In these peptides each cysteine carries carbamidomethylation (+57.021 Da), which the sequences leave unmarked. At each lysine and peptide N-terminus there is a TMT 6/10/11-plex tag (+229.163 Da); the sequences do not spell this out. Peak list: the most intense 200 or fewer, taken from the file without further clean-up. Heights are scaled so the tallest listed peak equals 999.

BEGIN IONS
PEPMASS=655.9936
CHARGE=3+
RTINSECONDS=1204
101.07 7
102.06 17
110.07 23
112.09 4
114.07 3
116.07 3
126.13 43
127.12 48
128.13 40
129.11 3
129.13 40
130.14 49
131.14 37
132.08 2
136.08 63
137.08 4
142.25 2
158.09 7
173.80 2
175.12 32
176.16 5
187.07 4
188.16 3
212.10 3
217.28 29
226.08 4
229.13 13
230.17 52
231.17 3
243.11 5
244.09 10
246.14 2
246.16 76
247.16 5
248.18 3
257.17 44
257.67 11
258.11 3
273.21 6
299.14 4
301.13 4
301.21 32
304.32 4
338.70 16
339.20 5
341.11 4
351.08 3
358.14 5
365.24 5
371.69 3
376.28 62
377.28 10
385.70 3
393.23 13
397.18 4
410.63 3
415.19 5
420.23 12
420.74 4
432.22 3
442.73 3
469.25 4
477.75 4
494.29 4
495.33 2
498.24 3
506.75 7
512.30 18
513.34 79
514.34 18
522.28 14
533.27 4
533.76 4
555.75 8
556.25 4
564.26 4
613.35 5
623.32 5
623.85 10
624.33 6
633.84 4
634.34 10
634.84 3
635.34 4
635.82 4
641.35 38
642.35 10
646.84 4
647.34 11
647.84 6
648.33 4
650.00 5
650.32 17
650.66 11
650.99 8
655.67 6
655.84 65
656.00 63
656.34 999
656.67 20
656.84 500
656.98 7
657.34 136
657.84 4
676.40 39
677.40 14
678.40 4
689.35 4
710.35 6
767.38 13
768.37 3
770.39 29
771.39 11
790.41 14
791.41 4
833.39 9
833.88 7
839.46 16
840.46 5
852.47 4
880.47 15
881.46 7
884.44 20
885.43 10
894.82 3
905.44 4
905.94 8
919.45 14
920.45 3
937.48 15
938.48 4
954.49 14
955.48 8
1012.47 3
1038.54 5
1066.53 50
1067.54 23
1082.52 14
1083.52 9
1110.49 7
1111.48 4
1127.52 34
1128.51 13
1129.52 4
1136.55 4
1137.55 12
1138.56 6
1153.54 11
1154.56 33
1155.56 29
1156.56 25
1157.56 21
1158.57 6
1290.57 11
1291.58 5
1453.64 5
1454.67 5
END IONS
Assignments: Imm-Q 101.07; Imm-E 102.06; Imm-H 110.07; reporter ion 126.13; reporter ion 127.12; reporter ion 128.13; reporter ion 129.13; reporter ion 130.14; reporter ion 131.14; Imm-Y 136.08; Imm-Y isotope 137.08; PN internal 212.10; NE-H2O internal 226.08; cleaved tag 230.17; cleaved tag isotope 231.17; NQ internal 243.11; NE internal 244.09; y2^2 257.17; y2^2 isotope 257.67; a1 273.21; YH internal 301.13; b1 301.21; y3^2 338.70; y3^2 isotope 339.20; NQD internal 358.14; y1 376.28; y1 isotope 377.28; y4^2 420.23; y4^2 isotope 420.74; y5^2 477.75; b3 512.30; y2 513.34; y2 isotope 514.34; y6-NH3^2 533.27; a4 613.35; b4 641.35; b4 isotope 642.35; parent-H2O^3 650.00; parent-NH3^3 650.32; parent-NH3^3 isotope 650.66; parent-NH3^3 2nd isotope 650.99; parent^3 656.00; y3 676.40; y3 isotope 677.40; b5 770.39; b5 isotope 771.39; y11^2 833.39; y4 839.46; y4 isotope 840.46; b6 884.44; y5 954.49; y5 isotope 955.48; b8-NH3 1110.49; b8 1127.52; b9 1290.57; b9 isotope 1291.58; b10 1453.64; y9 1454.67
Likeliest peptide: APNEENQDYYHK (0.99)
Modifications: only the fixed ones
Elemental formula: C81[13C]8H130N20[15N]2O28
Theoretical neutral mass: 1964.9634 Da
Precursor mass error: -2.3 ppm
Protein: E1A-binding protein p400 (Ep400, A0A0G2JU09)
Position in protein: 1279-1290
Taxon: Rattus norvegicus
Observed mass: 1964.959 Da
Further peaks fit a co-eluting peptide: YETSGIGEAR, 2+, precursor 656.34. Ions: y1 175.12; y2 246.16; y4 432.22; b2 522.28; b3 623.32; y7 689.35; b5 767.38; y8 790.41; y9 919.45; b7 937.48; b8 1066.53

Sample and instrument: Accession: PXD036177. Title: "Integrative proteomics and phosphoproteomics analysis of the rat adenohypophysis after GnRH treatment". The material is from Rattus norvegicus. Experimental condition: material: adenohypophysis; multiplexed conditions: negative control and GnRH (gonadorelin) treated. Proteins were proteolysed with trypsin. Acquisition details: instrument Q Exactive HF, fragmentation HCD.